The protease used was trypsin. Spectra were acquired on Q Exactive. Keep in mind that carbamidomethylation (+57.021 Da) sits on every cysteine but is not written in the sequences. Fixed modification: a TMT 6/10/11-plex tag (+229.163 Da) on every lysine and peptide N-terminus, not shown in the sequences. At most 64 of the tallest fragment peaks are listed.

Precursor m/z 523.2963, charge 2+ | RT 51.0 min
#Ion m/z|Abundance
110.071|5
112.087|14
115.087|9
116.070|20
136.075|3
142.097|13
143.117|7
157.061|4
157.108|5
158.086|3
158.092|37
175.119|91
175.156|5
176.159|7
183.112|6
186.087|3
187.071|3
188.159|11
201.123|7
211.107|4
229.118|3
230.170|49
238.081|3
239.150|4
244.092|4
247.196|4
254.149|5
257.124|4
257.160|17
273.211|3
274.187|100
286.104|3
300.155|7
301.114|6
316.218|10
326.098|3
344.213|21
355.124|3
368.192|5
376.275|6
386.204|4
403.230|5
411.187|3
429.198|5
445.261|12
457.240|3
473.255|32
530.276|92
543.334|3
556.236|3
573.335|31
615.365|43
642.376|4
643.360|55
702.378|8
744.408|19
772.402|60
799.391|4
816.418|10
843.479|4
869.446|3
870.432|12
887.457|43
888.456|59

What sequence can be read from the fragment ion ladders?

With m/z 523.2963 and charge 2+, the precursor has a neutral mass of 1044.578 Da.

y series (read from the C-terminus; start 19.018, water plus a proton):
y1 175.119: +156.101 = R
y2 274.187: +99.068 = V
y3 403.230: +129.043 = E
y5 573.335: +170.105 = possibly A + V, or G + L/I (order not shown)
y6 702.378: +129.043 = E
MH+ exceeds the last y ion by 343.21, corresponding to N with the terminal +229.16

For the b series, read from the N-terminus and start from a proton (1.007):
b1 344.213: +343.206 = N with the terminal +229.16
b2 473.255: +129.042 = E
b3 530.276: +57.021 = G
b4 643.360: +113.084 = L/I
b5 772.402: +129.042 = E
Delta mass, final b ion to full peptide (MH+ minus water): 255.17 = possibly R + V (order not shown)

The match is the peptide NEGIEVR. Its calculated mass is 1044.577 Da. The steps do not tell L from I, so the letters chosen there are not shown by the ladders.

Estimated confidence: 0.99
Fragment annotation:
112.087 → imm R-NH3
157.108 → y1-H2O
158.092 → y1-NH3
175.119 → y1
187.071 → int EG
201.123 → int EV-CO
211.107 → int EV-H2O
229.118 → int EV
230.170 → tag ion
257.160 → y2-NH3
274.187 → y2
300.155 → int EGI
316.218 → a1
344.213 → b1
386.204 → y3-NH3
403.230 → y3
429.198 → int EGIE
445.261 → a2
473.255 → b2
530.276 → b3
573.335 → y5
615.365 → a4
643.360 → b4
702.378 → y6
744.408 → a5
772.402 → b5